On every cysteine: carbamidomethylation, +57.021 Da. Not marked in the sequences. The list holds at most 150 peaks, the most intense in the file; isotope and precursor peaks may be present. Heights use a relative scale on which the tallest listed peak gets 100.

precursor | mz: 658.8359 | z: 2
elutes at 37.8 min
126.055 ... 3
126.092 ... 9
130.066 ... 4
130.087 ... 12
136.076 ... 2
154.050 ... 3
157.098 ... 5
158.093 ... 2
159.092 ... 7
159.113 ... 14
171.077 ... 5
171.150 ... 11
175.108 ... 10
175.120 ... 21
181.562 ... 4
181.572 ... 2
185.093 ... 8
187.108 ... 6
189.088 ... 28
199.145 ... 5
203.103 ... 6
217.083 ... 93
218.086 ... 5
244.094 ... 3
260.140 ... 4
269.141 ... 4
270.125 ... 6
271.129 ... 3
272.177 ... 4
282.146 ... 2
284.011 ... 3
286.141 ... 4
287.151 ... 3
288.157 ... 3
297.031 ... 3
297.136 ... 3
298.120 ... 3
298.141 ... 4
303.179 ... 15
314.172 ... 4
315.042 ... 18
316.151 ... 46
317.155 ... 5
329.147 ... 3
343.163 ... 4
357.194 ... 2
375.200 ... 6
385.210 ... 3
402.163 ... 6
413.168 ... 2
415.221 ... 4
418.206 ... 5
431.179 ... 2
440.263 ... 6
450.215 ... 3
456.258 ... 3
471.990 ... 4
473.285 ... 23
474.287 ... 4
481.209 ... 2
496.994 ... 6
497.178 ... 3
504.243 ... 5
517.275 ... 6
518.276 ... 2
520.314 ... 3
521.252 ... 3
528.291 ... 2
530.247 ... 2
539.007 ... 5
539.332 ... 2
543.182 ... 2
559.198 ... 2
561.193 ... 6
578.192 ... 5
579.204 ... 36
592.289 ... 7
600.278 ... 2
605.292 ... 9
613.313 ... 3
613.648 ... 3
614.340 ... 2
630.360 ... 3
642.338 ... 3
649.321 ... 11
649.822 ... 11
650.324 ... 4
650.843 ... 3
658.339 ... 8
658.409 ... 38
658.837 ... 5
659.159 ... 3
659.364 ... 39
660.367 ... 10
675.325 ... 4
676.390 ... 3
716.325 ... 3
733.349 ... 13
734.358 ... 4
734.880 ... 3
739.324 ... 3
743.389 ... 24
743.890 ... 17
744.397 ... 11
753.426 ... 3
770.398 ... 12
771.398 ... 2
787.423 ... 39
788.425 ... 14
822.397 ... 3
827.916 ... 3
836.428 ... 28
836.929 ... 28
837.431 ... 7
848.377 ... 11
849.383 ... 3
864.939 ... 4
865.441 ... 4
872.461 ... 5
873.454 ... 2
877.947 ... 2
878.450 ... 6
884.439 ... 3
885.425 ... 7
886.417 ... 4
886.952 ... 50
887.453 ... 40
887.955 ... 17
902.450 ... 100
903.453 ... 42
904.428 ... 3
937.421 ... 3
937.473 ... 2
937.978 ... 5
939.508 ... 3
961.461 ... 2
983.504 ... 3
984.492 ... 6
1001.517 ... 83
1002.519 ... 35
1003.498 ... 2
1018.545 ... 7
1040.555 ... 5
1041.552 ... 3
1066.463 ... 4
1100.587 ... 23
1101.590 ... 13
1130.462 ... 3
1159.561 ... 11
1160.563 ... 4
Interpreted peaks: y1 +R = 175.12, y2 +Q = 303.18, y3 +K[Acetyl] = 473.29, y5 +QW = 787.42, y6 +D = 902.45, y7 +V = 1001.52, y8 +V = 1100.59, b2 +SE = 217.08, b3 +V = 316.15, b4 +V = 415.22, b5 +D = 530.25, y1-NH3 = 158.09, y3-NH3 = 456.26, y4-NH3 = 642.34, y5-NH3 = 770.40, y6-H2O = 884.44, y6-NH3 = 885.43, y7-H2O = 983.50, y7-NH3 = 984.49, b3-H2O = 298.14, a2 = 189.09, parent 2+ = 658.84, int. VV-CO = 171.15, int. VV = 199.15, int. DQ = 244.09, int. VVD = 314.17, int. VDQ = 343.16, int. WK[Acetyl] = 357.19, int. DQWK[Acetyl] = 600.28, int. QWK[Acetyl]Q = 613.31, imm K(ac)-NH3 = 126.09, imm W = 159.09, b2 isotope = 218.09, b3 isotope = 317.16, y3 isotope = 474.29, y5-NH3 isotope = 771.40, y5 isotope = 788.43, y6 isotope = 903.45, y7 isotope = 1002.52, y8 isotope = 1101.59
Call: SEVVDQWK[Acetyl]QR
Match confidence: 99%
Modified residues: acetylation on K8 | Monoisotopic mass: 1315.6521 Da | Precursor error: +3.9 ppm | Bond coverage: 7 of 9 | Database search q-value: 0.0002 | Protein: Clathrin light chain (CLC1, P17891) | Organism: Saccharomyces cerevisiae | Neutral mass: 1315.657 Da

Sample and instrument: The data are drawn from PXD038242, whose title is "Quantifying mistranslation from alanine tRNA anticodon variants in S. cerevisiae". The biological source of the sample is Saccharomyces cerevisiae. Sample conditions: material: cells; medium: medium lacking leucine and uracil. The peptides come from proteins digested with trypsin. Precursors were fragmented using HCD; instrument: Orbitrap Eclipse.